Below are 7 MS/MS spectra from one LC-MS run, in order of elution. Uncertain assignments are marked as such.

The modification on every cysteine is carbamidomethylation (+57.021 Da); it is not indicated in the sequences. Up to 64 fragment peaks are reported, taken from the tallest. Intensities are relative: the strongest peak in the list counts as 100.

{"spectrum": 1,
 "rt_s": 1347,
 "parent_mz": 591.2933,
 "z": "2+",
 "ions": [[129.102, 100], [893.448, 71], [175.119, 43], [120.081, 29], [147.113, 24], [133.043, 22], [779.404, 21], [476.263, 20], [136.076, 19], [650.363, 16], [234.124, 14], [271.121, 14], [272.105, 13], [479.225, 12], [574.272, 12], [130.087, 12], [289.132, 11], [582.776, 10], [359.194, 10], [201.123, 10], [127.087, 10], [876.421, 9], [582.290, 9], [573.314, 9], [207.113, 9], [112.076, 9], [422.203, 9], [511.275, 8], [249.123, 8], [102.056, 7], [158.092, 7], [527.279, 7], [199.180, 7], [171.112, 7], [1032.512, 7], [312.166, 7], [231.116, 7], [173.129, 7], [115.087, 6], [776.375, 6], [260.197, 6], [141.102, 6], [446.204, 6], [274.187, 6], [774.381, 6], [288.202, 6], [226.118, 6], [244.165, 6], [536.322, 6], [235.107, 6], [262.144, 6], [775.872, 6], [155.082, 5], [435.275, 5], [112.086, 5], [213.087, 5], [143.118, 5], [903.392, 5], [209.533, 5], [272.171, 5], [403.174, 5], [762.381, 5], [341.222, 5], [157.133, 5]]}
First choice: CKNQ[Deamidated]NTFLR
Certainty: 95%
Formula: C49H80N16O16S | Theoretical neutral mass: 1180.5659 Da
Annotated peaks: 112.09: imm R-NH3, 120.08: imm F, 133.04: a1, 158.09: y1-NH3, 175.12: y1, 249.12: internal-TF, 271.12: b2-H2O, 272.11: b2-NH3, 288.20: y2, 289.13: b2, 403.17: b3, 435.28: y3, 511.28: y8 2+, 536.32: y4, 582.29: p-H2O 2+, 582.78: p-NH3 2+, 650.36: y5, 762.38: y6-NH3, 779.40: y6, 876.42: y7-NH3, 893.45: y7

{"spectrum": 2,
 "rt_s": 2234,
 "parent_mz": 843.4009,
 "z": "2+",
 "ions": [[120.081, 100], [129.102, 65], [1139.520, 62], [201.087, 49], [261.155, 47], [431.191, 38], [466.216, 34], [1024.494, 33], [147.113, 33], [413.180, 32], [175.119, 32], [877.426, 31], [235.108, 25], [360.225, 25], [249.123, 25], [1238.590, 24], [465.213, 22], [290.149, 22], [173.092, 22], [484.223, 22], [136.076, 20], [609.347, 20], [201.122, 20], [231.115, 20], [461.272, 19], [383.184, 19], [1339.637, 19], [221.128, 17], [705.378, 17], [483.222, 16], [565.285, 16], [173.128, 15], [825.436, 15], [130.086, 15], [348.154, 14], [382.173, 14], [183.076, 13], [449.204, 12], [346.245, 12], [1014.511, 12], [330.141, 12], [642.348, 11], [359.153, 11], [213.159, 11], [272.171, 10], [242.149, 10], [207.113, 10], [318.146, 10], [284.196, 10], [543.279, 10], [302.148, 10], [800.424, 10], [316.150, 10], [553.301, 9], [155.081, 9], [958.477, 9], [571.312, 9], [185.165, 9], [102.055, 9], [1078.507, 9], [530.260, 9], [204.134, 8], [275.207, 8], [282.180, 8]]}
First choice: EAFTVNFGDTEEAKK
Certainty: 99%
Formula: C74H112N18O27 | Theoretical neutral mass: 1684.7944 Da
Annotated peaks: 102.06: a1, 120.08: imm F, 129.10: y1-H2O, 130.09: y1-NH3, 147.11: y1, 173.09: a2, 183.08: b2-H2O, 201.09: b2, 275.21: y2, 330.14: b3-H2O, 346.25: y3, 348.15: b3, 431.19: b4-H2O, 449.20: b4, 530.26: b5-H2O, 705.38: y6, 877.43: y8, 1024.49: y9

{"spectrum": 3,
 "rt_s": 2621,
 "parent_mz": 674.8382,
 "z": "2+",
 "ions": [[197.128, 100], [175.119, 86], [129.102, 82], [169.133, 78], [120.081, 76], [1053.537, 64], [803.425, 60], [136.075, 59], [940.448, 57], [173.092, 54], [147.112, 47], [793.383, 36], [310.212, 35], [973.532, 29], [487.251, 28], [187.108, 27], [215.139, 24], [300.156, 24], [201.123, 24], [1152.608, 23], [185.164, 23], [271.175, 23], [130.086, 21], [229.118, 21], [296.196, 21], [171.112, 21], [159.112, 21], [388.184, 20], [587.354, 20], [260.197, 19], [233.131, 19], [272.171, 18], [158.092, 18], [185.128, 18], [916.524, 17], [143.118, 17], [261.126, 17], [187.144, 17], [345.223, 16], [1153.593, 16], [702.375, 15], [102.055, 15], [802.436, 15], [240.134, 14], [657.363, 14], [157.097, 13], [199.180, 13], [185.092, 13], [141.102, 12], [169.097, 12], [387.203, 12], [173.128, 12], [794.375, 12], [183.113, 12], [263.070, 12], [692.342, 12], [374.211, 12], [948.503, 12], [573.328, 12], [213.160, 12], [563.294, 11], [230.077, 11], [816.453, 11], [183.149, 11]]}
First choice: LN[Deamidated]M[Oxidation]GITDLQ[Deamidated]GLR
Certainty: 98%
Formula: C56H97N15O21S | Theoretical neutral mass: 1347.6704 Da
Annotated peaks: 158.09: y1-NH3, 175.12: y1, 201.12: a2, 229.12: b2, 271.18: y2-NH3, 345.22: y3, 587.35: y5, 702.38: y6, 803.43: y7, 973.53: y9

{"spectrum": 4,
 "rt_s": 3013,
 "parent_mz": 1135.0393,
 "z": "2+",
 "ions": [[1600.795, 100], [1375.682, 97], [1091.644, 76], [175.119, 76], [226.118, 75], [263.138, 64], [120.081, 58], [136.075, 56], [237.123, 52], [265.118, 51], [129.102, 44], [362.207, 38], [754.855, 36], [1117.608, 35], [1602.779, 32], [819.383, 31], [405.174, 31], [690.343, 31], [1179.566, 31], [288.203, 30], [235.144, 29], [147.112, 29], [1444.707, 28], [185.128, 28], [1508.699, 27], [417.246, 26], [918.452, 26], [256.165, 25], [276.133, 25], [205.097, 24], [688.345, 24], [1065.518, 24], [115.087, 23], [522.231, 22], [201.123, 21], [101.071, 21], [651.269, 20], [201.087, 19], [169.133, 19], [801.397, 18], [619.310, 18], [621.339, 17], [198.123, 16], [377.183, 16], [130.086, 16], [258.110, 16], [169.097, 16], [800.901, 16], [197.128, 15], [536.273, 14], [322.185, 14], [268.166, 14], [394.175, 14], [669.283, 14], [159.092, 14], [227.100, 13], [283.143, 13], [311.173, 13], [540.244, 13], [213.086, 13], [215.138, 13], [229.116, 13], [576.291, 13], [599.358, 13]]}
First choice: TYFGAEPQPVNFVEASDQ[Deamidated]IR
Certainty: 99%
Formula: C102H149N25O34 | Theoretical neutral mass: 2268.0699 Da
Annotated peaks: 101.07: imm Q, 120.08: imm F, 136.08: imm Y, 169.13: internal-PV-CO, 175.12: y1, 197.13: internal-PV, 198.12: internal-PQ-CO, 201.09: internal-AE, 201.12: internal-VE-CO, 205.10: internal-FG, 226.12: internal-PQ, 227.10: internal-EP, 229.12: internal-VE, 237.12: a2, 258.11: internal-GAE, 265.12: b2, 276.13: internal-FGA, 288.20: y2, 311.17: internal-PVN, 394.18: b3-H2O, 405.17: internal-FGAE, 417.25: y3, 522.23: b5-H2O, 540.24: b5, 619.31: y5, 669.28: b6, 688.35: y12 2+, 690.34: y6, 800.90: y14 2+, 801.40: y14 2+ 13C, 819.38: y7, 918.45: y8, 1065.52: y9, 1179.57: y10, 1375.68: y12, 1600.80: y14

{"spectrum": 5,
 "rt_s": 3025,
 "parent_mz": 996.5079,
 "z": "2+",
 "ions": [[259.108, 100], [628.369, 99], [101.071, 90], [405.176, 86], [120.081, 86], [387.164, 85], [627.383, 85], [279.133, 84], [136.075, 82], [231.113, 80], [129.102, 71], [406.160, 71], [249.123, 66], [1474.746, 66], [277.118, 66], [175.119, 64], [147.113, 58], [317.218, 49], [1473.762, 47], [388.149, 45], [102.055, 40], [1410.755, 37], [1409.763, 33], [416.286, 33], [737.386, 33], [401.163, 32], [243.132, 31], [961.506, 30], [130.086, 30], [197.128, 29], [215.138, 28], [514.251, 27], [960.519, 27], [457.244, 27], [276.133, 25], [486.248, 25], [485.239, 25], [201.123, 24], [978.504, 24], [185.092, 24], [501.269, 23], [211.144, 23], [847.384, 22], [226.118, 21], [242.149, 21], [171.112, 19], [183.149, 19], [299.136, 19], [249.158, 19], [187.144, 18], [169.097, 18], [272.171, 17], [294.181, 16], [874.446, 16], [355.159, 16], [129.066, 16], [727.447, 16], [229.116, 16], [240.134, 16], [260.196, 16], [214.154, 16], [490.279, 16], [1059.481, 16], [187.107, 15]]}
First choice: EFQLPSSQISM[Oxidation]VPN[Deamidated]VGLK via the M+1 peak
Certainty: 70%
Could also be: EFQ[Deamidated]LPSSQISM[Oxidation]VPN[Deamidated]VGLK (confidence 10%); EFQLPSSQ[Deamidated]ISM[Oxidation]VPNVGLK via the M+1 peak (confidence 5%)
Annotated peaks, taking the likeliest candidate: 101.07: imm Q, 102.06: a1, 120.08: imm F, 129.10: y1-H2O, 130.09: y1-NH3, 147.11: y1, 249.12: a2, 259.11: b2-H2O, 260.20: y2, 277.12: b2, 317.22: y3, 387.16: b3-H2O, 388.15: b3-NH3, 405.18: b3, 416.29: y4, 628.37: y6, 727.45: y7, 737.39: y14 2+, 961.51: y9, 1409.76: y14-CH4SO, 1410.76: y14-CH4SO 13C, 1473.76: y14

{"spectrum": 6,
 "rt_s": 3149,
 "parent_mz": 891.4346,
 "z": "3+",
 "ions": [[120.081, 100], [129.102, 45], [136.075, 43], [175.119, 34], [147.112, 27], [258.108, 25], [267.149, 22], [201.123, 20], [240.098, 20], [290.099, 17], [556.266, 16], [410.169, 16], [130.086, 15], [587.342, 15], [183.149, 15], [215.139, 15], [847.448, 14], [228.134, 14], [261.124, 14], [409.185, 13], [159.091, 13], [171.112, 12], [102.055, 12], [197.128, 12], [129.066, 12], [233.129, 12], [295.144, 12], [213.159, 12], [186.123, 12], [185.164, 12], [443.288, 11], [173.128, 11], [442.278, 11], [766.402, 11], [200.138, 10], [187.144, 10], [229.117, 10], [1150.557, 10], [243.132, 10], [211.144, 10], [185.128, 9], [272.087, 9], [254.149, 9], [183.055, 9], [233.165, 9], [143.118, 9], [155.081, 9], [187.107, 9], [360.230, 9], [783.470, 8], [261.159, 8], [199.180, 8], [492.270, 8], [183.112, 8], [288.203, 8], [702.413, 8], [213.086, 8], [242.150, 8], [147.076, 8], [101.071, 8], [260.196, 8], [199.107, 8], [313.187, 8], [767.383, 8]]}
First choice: unassigned

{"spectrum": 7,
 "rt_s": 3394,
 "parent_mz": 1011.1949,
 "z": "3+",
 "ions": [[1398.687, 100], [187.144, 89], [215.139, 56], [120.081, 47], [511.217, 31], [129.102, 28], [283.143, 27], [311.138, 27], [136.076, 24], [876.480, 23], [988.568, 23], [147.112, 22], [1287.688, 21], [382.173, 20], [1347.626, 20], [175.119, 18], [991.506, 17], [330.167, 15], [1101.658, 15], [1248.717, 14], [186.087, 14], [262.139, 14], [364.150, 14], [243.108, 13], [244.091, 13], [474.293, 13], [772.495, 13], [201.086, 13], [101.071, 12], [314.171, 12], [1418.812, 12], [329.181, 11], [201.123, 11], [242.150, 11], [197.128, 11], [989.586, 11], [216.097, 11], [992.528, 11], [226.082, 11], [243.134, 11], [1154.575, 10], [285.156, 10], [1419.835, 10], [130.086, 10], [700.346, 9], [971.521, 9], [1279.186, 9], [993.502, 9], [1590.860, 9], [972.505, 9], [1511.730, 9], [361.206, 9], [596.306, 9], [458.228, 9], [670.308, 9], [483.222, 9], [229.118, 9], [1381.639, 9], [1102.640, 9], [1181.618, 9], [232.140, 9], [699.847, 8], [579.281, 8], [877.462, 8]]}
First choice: TLN[Deamidated]QPDSQLQLTTGN[Deamidated]GLFLSEGLKLVDK
Certainty: 70%
Could also be: TLNQ[Deamidated]PDSQLQLTTGN[Deamidated]GLFLSEGLKLVDK (confidence 20%)
Annotated peaks, taking the likeliest candidate: 101.07: imm Q, 120.08: imm F, 129.10: y1-H2O, 130.09: y1-NH3, 147.11: y1, 187.14: a2, 197.13: b2-H2O, 215.14: b2, 262.14: y2, 329.18: internal-SQL, 330.17: b3, 361.21: y3, 458.23: b4, 474.29: y4, 670.31: b6, 772.50: y7, 988.57: y9, 1101.66: y10, 1248.72: y11, 1279.19: y24-NH3 2+, 1287.69: y24 2+, 1418.81: y13, 1590.86: y15

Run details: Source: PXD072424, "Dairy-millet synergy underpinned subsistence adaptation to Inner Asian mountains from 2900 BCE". Biological source: Homo sapiens. Recorded for this sample: material: dental calculus; extract: EDTA demineralization, FASP tryptic digest. Peptides were produced with trypsin as the protease. MS used: Q Exactive HF.